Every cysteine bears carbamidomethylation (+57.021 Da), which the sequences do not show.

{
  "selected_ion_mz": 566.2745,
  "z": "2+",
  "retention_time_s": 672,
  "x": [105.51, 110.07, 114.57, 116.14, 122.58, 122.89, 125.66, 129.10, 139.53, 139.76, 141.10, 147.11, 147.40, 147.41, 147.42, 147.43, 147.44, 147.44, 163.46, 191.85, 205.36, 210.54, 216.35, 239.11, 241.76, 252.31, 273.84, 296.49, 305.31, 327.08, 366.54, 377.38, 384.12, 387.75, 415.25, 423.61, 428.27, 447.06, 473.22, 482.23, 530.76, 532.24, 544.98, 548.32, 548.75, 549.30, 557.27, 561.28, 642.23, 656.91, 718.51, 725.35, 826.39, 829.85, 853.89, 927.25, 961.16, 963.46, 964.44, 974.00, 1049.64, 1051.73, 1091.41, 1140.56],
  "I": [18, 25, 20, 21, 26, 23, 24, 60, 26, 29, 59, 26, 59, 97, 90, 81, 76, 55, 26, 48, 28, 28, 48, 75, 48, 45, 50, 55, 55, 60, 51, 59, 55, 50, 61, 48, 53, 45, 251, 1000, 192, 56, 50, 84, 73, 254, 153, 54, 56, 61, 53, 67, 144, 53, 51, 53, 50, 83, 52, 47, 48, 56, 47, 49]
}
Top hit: APHTSEAYQK
Probability correct: 98%
PTMs: none; Intensity explained: 43%; Backbone bonds with an ion: 5 of 9
Peak annotations: y1 +K 147.11, y6 725.35, y7 +T 826.39, y8 +H 963.46, y8++ 482.23, y9++ +P 530.76, y1-H2O 129.10, y8-H2O++ 473.22, a2 141.10, parent-H2O++ 557.27, internal HT 239.11, imm. H 110.07

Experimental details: The sample: run type: standard. The method of fragmentation was HCD. Material: synthetic peptides.